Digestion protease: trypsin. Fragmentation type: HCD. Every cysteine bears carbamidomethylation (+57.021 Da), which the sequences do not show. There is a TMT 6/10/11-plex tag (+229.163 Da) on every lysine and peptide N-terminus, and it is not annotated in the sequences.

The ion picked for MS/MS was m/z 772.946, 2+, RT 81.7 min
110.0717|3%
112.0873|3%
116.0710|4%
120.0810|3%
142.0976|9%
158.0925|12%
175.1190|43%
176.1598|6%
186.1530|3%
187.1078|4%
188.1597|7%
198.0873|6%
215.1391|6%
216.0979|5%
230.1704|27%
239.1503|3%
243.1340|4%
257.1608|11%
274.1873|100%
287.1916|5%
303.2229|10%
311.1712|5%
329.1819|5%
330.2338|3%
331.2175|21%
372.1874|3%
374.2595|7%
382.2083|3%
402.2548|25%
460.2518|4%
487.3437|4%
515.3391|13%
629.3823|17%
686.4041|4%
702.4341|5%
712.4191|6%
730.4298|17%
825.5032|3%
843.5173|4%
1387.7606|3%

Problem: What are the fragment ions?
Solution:
- y1 +R, 175.1190
- y2 +V, 274.1873
- y4 +AD, 460.2518
- b1 +T, 331.2175
- b2 +A, 402.2548
- b3 +I, 515.3391
- b4 +N, 629.3823
- b5 +T, 730.4298
- b6 +I, 843.5173
- y1-NH3, 158.0925
- y2-NH3, 257.1608
- y3-NH3, 372.1874
- b5-H2O, 712.4191
- b6-H2O, 825.5032
- a1, 303.2229
- a2, 374.2595
- a3, 487.3437
- a5, 702.4341
- int NT-H2O, 198.0873
- int TI, 215.1391
- int NT, 216.0979
- int LE, 243.1340
- int INT-H2O, 311.1712
- int INT, 329.1819
- immonium R-NH3, 112.0873
- cleaved tag, 230.1704

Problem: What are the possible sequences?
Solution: TAINTILEADVR
Confidence: 99%

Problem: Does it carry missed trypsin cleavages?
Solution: No, none.

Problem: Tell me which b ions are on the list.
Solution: b1, b2, b3, b4, b5 and b6.

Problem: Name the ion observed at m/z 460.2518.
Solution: Ion: y4. m/z: 460.2518. Corresponds to the last 4 residues (ADVR), charge 1+.